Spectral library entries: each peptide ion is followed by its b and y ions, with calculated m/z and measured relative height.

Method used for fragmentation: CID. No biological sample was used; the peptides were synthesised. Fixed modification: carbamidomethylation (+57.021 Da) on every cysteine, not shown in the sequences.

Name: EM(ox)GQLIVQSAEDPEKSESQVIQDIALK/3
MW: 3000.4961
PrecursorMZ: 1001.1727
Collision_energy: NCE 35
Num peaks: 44
331.234 2 y3+
444.318 16 y4+
514.311 2 y9++
557.827 16 y10++
559.345 7 y5+
575.249 2 b5+
622.348 1 y11++
687.404 10 y6+
688.333 8 b6+
729.912 7 y13++
787.402 5 b7+
794.433 1 y14++
800.488 24 y7+
836.398 3 b15++
842.959 36 y15++
879.914 4 b16++
899.556 13 y8+
900.473 22 y16++
915.460 6 b8+
944.436 3 b17++
964.994 12 y17++
987.952 2 b18++
1027.615 6 y9+
1044.029 34 y19++
1051.981 2 b19++
1073.530 2 b10+
1101.515 6 b20++
1108.058 12 y20++
1114.647 15 y10+
1157.592 100 y21++
1202.572 4 b11+
1214.134 54 y22++
1222.087 2 b22++
1243.689 3 y11+
1270.676 28 y23++
1279.600 2 b23++
1317.599 7 b12+
1330.721 6 y12+
1334.706 2 y24++
1336.142 4 b24++
1363.216 7 y25++
1371.661 4 b25++
1414.652 2 b13+
1684.912 2 y15+

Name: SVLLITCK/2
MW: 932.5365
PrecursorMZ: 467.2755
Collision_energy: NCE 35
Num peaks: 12
187.108 33 b2+
300.192 28 b3+
307.143 6 y2+
374.225 25 y6++
408.191 37 y3+
413.276 34 b4+
521.275 53 y4+
526.360 21 b5+
627.408 5 b6+
634.359 43 y5+
747.443 100 y6+
787.438 2 b7+

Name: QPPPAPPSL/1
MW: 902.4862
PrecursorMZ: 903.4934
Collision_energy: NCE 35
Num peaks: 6
316.187 5 y3+
413.239 100 y4+
491.261 2 b5+
678.382 91 y7+
772.399 2 b8+
775.435 5 y8+

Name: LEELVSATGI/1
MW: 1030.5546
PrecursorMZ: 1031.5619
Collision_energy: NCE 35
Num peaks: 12
372.177 11 b3+
448.240 3 y5+
485.261 10 b4+
547.309 8 y6+
584.329 41 b5+
660.393 6 y7+
671.361 13 b6+
742.398 56 b7+
789.435 7 y8+
843.446 100 b8+
900.467 51 b9+
918.478 5 y9+

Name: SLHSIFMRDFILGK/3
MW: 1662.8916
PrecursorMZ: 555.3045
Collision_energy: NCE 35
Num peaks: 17
201.123 2 b2+
204.134 5 y2+
317.218 5 y3+
338.182 10 b3+
425.214 2 b4+
490.273 2 y8++
538.298 29 b5+
544.271 7 b9++
563.807 7 y9++
577.371 5 y5+
617.805 7 b10++
620.350 10 y10++
663.866 57 y11++
674.348 12 b11++
730.890 5 b12++
732.395 100 y12++
759.400 7 b13++

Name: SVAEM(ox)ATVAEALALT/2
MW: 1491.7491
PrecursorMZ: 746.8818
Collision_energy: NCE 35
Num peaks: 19
233.150 5 y2+
304.187 10 y3+
417.271 10 y4+
488.308 10 y5+
534.223 14 b5+
605.260 19 b6+
617.350 19 y6+
688.388 100 y7+
706.308 33 b7+
787.456 43 y8+
805.376 48 b8+
876.413 14 b9+
888.504 10 y9+
959.541 10 y10+
1005.456 24 b10+
1076.493 19 b11+
1106.576 5 y11+
1189.577 33 b12+
1260.614 48 b13+

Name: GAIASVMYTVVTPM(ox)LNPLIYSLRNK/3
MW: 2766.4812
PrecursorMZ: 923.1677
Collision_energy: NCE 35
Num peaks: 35
400.219 1 b5+
499.287 3 b6+
503.806 1 y8++
530.341 4 y4+
552.332 3 y9++
609.354 2 y10++
617.373 2 y5+
630.328 4 b7+
665.896 1 y11++
739.413 3 y12++
780.436 8 y6+
787.940 73 y13++
793.391 8 b8+
838.464 57 y14++
887.998 100 y15++
893.520 6 y7+
894.439 15 b9+
988.056 30 y17++
993.507 6 b10+
1006.604 2 y8+
1069.588 35 y18++
1092.576 8 b11+
1103.657 6 y9+
1135.108 43 y19++
1184.642 12 y20++
1193.623 8 b12+
1217.700 2 y10+
1228.158 18 y21++
1254.174 5 b23++
1263.677 11 y22++
1290.676 1 b13+
1311.195 3 b24++
1320.219 2 y23++
1355.737 1 y24++
1437.712 2 b14+

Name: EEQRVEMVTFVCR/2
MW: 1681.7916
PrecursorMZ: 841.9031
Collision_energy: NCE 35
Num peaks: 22
335.150 1 y2+
434.218 2 y3+
543.252 5 b4+
581.286 4 y4+
625.298 1 b10++
642.321 3 b5+
648.831 2 y10++
682.334 8 y5+
712.860 100 y11++
754.847 2 b12++
771.363 11 b6+
777.382 32 y12++
781.403 5 y6+
902.404 1 b7+
912.443 18 y7+
1001.472 6 b8+
1041.486 11 y8+
1102.520 3 b9+
1140.554 10 y9+
1249.588 3 b10+
1348.657 5 b11+
1508.687 4 b12+

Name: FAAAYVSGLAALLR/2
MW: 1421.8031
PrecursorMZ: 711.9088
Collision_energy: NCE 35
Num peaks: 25
219.113 4 b2+
288.203 18 y2+
290.150 11 b3+
361.187 17 b4+
401.287 26 y3+
472.324 66 y4+
524.250 42 b5+
531.819 3 y10++
543.361 48 y5+
567.338 4 y11++
602.856 11 y12++
623.319 67 b6+
638.375 15 y13++
656.445 25 y6+
767.372 12 b8+
800.499 100 y8+
880.456 34 b9+
899.567 82 y9+
951.493 47 b10+
1022.531 23 b11+
1062.631 45 y10+
1133.668 11 y11+
1135.615 25 b12+
1204.705 9 y12+
1248.699 14 b13+